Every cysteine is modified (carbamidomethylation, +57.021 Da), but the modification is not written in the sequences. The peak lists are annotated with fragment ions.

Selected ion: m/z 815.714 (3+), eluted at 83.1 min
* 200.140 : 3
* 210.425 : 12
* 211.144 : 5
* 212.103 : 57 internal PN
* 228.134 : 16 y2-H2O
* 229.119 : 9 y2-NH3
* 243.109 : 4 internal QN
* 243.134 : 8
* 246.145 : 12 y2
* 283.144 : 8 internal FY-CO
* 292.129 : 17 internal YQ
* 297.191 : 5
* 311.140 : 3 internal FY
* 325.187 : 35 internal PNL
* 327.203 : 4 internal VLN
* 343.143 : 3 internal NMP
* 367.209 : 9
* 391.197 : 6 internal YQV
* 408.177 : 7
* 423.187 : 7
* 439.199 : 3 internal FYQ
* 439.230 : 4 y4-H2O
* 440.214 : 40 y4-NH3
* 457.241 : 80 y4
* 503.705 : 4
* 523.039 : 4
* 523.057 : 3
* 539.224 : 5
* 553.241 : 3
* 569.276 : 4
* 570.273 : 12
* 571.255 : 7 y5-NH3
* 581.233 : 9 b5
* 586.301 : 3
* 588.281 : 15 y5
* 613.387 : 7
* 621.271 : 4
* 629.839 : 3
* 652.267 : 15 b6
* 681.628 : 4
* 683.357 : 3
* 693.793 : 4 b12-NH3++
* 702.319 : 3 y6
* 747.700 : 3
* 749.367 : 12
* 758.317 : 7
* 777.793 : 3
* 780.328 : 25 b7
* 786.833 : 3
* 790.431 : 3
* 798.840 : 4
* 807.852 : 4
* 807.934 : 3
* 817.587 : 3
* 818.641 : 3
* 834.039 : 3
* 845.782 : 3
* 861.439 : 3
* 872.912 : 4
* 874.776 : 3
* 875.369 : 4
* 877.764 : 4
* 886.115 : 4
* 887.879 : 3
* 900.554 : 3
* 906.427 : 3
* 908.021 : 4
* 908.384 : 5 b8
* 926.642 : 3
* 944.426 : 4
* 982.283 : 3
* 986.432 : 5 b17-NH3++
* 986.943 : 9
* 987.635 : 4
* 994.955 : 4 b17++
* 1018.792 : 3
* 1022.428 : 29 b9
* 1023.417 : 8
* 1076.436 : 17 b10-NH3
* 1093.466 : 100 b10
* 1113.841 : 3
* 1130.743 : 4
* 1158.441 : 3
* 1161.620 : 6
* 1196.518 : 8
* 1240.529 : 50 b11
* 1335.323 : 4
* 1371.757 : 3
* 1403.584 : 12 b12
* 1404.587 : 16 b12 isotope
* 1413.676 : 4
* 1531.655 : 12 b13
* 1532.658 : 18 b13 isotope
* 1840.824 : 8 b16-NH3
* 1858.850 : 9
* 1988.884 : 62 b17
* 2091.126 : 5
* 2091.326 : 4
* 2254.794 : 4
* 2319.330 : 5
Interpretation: AQHDEAQQNAFYQVLNMPNLN (confidence 99%)
Elemental formula: C105H157N31O35S | Cleavages seen: 13 of 20 | Protein: Immunoglobulin G-binding protein A (spa, P38507) | Position in protein: 37-57

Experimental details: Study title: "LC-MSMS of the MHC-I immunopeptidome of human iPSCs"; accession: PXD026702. Organism of origin: Homo sapiens. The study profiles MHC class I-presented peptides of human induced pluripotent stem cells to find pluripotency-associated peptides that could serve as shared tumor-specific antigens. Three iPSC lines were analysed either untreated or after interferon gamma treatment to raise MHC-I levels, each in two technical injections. These are peptides measured without any protease digest. Instrument: Q Exactive HF.